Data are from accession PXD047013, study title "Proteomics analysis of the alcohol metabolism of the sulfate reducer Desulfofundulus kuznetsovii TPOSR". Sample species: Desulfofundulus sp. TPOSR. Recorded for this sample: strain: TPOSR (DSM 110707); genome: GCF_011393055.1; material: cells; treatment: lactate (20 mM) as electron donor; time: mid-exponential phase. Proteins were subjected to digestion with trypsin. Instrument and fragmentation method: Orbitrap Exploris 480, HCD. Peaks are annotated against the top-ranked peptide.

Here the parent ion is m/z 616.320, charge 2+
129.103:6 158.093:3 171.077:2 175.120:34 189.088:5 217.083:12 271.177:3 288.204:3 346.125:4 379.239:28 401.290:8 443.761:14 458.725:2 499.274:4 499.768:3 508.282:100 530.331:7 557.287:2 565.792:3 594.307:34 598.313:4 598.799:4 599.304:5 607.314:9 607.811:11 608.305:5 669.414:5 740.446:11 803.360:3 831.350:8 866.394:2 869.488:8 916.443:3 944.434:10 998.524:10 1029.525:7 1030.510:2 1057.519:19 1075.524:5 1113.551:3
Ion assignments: 175.12 y1; 288.20 y2; 401.29 y3; 530.33 y4; 379.24 y6++; 443.76 y7++; 508.28 y8++; 565.79 y9++; 217.08 b2; 346.13 b3; 831.35 b7; 944.43 b8; 1057.52 b9; 158.09 y1-NH3; 271.18 y2-NH3; 669.41 y5-NH3; 740.45 y6-NH3; 869.49 y7-NH3; 998.52 y8-NH3; 499.27 y8-H2O++; 499.77 y8-NH3++; 1113.55 y9-NH3; 557.29 y9-NH3++; 189.09 a2; 803.36 a7; 916.44 a8; 1029.53 a9; 607.31 prec-H2O++; 607.81 prec-NH3++
Interpretation: TDEEARELLR, confident
PTMs: none; Formula: C50H86N16O20; Theoretical neutral mass: 1230.6204 Da; Intensity explained: 82%; Measured neutral mass: 1230.625 Da